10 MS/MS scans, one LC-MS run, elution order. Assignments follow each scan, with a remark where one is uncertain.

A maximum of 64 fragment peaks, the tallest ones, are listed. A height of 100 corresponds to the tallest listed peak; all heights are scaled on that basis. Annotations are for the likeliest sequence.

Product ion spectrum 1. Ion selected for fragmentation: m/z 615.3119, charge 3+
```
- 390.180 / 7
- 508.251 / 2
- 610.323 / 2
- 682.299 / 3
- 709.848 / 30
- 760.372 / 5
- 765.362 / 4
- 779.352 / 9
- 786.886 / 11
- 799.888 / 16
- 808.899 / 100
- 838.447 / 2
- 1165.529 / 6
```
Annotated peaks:
390.180,y6 2+
682.299,y5
709.848,y12 2+
760.372,y13 2+
779.352,y6
799.888,y14-H2O 2+
808.899,y14 2+
1165.529,y10
Sequences that fit:
1) LNPTPRPTTSPC(cam)FE(me)GR [30%]
2) LNPTPRPTTSPC(cam)FEGR(me) [10%]
The site of the modification is ambiguous.
Observed mass: 1842.914 Da

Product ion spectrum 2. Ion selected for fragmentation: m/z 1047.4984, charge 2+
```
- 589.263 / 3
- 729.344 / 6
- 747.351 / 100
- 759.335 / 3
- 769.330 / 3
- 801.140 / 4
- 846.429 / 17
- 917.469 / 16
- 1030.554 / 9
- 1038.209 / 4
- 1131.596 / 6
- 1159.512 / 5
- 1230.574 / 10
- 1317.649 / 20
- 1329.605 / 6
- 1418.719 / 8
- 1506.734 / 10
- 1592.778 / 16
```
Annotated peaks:
589.263,b7
729.344,y7-H2O
747.351,y7
759.335,b9-H2O
846.429,y8
917.469,y9
1030.554,y10
1131.596,y11
1159.512,b13-H2O
1230.574,b14-H2O
1317.649,y13
1418.719,y14
1592.778,y16
Sequences that fit:
1) TQGSGASSTGETLAVPTEASDK [90%]
Mass error: +3.0 ppm
Observed mass: 2092.982 Da

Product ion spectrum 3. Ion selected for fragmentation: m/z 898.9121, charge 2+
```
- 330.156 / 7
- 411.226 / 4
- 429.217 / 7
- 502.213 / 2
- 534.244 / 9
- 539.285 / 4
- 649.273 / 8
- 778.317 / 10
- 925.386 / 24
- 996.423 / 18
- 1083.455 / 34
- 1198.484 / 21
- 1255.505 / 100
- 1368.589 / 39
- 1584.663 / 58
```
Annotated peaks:
411.226,b4-H2O
534.244,y4
649.273,y5
778.317,y6
925.386,y7
996.423,y8
1083.455,y9
1198.484,y10
1255.505,y11
1368.589,y12
1584.663,y14
Sequences that fit:
1) VISELGDSAFEDQC(cam)GR(me) [60%]
2) VISELGDSAFED(me)QC(cam)GR [25%]
The site of the modification is ambiguous.
Observed mass: 1795.810 Da

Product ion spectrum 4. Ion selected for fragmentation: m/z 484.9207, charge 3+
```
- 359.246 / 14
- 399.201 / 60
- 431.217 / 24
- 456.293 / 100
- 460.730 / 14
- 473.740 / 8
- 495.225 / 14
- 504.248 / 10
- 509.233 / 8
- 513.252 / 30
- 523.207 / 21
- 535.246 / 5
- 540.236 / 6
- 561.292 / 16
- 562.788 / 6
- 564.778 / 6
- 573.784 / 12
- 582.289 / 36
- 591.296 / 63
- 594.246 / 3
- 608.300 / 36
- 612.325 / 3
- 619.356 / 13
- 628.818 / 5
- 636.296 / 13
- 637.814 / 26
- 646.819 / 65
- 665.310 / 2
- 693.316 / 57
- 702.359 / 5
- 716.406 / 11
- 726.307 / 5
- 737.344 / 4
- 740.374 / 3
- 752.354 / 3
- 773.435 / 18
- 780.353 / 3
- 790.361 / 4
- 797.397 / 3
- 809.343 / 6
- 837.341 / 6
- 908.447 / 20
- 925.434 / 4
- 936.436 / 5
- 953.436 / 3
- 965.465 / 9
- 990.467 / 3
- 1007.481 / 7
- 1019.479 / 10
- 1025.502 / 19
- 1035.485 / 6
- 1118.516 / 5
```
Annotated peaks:
359.246,y3
456.293,y4
523.207,b5
608.300,a6
619.356,y5
636.296,b6
716.406,y6
737.344,b7
Sequences that fit:
1) VQGVDITPYPIAR with an aluminium ion in place of three protons (+23.958 Da) (unlocalised) [90%]
Observed mass: 1451.740 Da

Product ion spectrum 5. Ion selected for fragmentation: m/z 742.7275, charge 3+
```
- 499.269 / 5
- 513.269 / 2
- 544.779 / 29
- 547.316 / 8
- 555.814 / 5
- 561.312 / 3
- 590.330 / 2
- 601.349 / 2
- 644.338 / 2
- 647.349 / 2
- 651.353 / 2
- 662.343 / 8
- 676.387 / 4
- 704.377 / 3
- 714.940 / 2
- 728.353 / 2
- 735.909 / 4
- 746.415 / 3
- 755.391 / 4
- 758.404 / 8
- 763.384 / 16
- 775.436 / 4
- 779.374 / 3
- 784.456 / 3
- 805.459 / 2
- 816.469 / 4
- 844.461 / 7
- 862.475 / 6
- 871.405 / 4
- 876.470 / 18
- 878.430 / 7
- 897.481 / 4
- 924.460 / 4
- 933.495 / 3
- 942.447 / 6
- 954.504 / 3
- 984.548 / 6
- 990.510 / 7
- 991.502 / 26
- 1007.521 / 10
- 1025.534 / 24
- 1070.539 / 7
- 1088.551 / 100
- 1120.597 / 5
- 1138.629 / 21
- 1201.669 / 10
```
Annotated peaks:
513.269,b8 2+
544.779,y10 2+
547.316,y5
561.312,b4
644.338,b5-H2O
662.343,b5
758.404,b6-NH3
763.384,y7
775.436,b6
844.461,b7-H2O
862.475,b7
876.470,y8
991.502,y9
1007.521,b8-H2O
1025.534,b8
1070.539,y10-H2O
1088.551,y10
1120.597,b9-H2O
1138.629,b9
Sequences that fit:
1) KK(fo)FETLSYLPDLTDSELAK [55%]
2) (fo)-KKFETLSYLPDLTDSELAK [20%]
3) K(fo)KFETLSYLPDLTDSELAK [10%]
The site of the modification is ambiguous.
Observed mass: 2225.161 Da

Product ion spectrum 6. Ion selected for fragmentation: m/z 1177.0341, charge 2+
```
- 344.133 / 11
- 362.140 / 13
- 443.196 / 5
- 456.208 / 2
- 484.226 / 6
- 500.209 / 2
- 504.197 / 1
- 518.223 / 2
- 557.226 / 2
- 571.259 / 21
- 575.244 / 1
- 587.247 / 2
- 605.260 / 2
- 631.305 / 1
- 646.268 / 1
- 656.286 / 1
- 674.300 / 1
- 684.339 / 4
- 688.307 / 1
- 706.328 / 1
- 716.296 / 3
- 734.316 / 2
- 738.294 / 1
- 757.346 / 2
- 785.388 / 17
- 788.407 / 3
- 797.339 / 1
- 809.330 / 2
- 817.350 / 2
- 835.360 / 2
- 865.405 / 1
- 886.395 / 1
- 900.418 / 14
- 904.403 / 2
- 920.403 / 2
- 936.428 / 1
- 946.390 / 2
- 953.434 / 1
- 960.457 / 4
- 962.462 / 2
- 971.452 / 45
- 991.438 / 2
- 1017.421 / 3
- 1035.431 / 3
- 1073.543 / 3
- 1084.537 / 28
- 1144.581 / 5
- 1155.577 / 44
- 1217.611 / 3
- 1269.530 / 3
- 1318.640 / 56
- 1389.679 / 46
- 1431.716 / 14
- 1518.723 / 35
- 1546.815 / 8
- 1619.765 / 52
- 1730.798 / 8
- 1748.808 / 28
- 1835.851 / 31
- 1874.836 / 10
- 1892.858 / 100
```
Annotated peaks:
344.133,b3-H2O
362.140,b3
443.196,b4-H2O
484.226,y3
518.223,b5
571.259,y4
587.247,b6-H2O
605.260,b6
684.339,y5
716.296,b7-H2O
734.316,b7
785.388,y6
817.350,b8-H2O
835.360,b8
900.418,y7
946.390,b9-H2O
953.434,y8-H2O
971.452,y8
1017.421,b10-H2O
1035.431,b10
1084.537,y9
1155.577,y10
1269.530,b12
1318.640,y11
1389.679,y12
1518.723,y13
1619.765,y14
1730.798,y15-H2O
1748.808,y15
1835.851,y16
1874.836,y17-H2O
1892.858,y17
Sequences that fit:
1) METVGSETEAYAIADTISYC(pam)K [75%]
Observed mass: 2352.054 Da

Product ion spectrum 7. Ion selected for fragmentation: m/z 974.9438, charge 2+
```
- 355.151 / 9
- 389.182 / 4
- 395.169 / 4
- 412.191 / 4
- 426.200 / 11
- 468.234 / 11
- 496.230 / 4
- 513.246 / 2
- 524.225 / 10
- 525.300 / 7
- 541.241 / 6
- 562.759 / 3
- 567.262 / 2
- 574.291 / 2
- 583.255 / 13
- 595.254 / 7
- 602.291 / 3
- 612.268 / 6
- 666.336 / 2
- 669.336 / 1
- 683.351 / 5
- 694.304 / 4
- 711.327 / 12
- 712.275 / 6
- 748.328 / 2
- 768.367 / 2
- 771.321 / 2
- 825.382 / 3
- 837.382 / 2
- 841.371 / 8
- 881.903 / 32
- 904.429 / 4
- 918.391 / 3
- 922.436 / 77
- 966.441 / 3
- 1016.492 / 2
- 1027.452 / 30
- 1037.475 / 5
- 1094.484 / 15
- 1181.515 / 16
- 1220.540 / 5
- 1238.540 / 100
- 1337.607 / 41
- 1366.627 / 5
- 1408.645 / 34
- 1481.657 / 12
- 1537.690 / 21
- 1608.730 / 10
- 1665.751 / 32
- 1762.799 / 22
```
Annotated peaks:
426.200,int PGAEA
468.234,y3
513.246,a5
541.241,b5
583.255,y4
768.367,b8
825.382,y6
837.382,b9-H2O
881.903,y17 2+
904.429,y7-H2O
922.436,y7
966.441,prec-NH3 2+
1027.452,b11
1094.484,y9
1181.515,y10
1220.540,y11-H2O
1238.540,y11
1337.607,y12
1366.627,b14
1408.645,y13
1481.657,b15
1537.690,y14
1608.730,y15
1665.751,y16
1762.799,y17
Sequences that fit:
1) WPGAEAVGSGDPLEDFC(pam)K [75%]
Observed mass: 1947.873 Da

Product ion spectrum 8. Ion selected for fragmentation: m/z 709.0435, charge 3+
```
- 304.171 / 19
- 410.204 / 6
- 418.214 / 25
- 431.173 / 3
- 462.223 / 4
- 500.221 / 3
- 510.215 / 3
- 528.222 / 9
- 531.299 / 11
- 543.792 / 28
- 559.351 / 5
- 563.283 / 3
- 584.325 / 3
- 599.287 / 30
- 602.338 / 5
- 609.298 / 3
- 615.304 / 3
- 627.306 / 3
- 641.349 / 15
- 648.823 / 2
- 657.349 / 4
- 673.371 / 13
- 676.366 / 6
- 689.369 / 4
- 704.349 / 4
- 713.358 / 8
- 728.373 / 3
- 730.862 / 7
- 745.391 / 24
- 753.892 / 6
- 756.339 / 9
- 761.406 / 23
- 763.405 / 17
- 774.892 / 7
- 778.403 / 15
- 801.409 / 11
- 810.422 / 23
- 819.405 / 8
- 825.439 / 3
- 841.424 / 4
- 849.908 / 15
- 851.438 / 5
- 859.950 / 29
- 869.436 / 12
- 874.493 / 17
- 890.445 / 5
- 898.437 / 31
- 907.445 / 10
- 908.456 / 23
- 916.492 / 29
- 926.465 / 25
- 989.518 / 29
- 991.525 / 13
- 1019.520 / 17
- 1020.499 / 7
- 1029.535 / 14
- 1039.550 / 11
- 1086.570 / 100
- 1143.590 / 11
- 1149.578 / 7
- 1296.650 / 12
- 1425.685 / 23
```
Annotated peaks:
543.792,y10 2+
559.351,y5
563.283,b4
627.306,int PDLSDV
657.349,y6-NH3
676.366,b5
745.391,b6-H2O
761.406,y7
763.405,b6
774.892,b13-H2O 2+
874.493,y8
908.456,b7-H2O
926.465,b7
989.518,y9
1039.550,b8
1086.570,y10
Sequences that fit:
1) K(cam)FETLSYLPDLSDVELAK [30%]
2) (cam)-KFETLSYLPDLSDVELAK [30%]
3) KFE(cam)TLSYLPDLSDVELAK [15%]
The site of the modification is ambiguous.
Observed mass: 2124.109 Da

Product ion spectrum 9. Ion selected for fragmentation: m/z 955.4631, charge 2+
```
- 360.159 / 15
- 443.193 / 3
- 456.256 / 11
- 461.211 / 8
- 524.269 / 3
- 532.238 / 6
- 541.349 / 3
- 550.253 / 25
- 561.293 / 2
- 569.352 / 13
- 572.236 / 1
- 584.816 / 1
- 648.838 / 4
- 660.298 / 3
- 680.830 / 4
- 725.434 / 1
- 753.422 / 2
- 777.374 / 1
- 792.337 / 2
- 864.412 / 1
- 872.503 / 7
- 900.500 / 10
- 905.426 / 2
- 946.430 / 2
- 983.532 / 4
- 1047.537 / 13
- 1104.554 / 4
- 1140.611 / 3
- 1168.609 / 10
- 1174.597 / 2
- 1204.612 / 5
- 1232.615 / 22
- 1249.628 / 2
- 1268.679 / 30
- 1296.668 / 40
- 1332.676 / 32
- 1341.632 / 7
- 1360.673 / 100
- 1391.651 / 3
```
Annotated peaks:
360.159,int PFD
456.256,b4
524.269,b9 2+
532.238,y5-H2O
550.253,y5
660.298,y6-H2O
680.830,b12 2+
725.434,a7
753.422,b7
872.503,a8
900.500,b8
946.430,y9-CH4SO
983.532,b9-CH4SO
1047.537,b9
1104.554,b10
1168.609,b11-CH4SO
1204.612,a11
1232.615,b11
1296.668,b12-CH4SO
1332.676,a12
1360.673,b12
Sequences that fit:
1) DALRLPSFM(ox)GQQPFDTA [90%]
Mass error: +4.0 ppm
Observed mass: 1908.912 Da

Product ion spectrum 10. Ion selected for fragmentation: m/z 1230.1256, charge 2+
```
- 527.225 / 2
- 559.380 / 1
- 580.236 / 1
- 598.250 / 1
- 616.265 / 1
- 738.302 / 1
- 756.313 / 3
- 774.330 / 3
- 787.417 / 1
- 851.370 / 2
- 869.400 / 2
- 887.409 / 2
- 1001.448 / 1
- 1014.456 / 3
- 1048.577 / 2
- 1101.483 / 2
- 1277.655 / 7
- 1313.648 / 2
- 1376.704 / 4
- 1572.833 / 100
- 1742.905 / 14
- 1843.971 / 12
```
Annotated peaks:
559.380,y5
598.250,b6-H2O
616.265,b6
756.313,b8-H2O
774.330,b8
869.400,b9-H2O
887.409,b9
1048.577,y9
1277.655,y11
1376.704,y12
1572.833,y14
1742.905,y16
1843.971,y17
Sequences that fit:
1) EAQDTATGIPVVNDSTWDSLVLK [90%]
Mass error: +5.6 ppm
Observed mass: 2458.237 Da

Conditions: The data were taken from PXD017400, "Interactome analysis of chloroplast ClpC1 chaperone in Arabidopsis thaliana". Origin (species): Arabidopsis thaliana. Strep-Tactin XT affinity purification, SDS-PAGE, 6 gel slices per lane, in-gel trypsin digestion, nanoLC C18 100 min gradient, Q Exactive data-dependent MS/MS. Conditions of this sample: material: rosette leaf, StrepTactin affinity eluate. Peptides were generated by digestion with trypsin. Spectra from Q Exactive.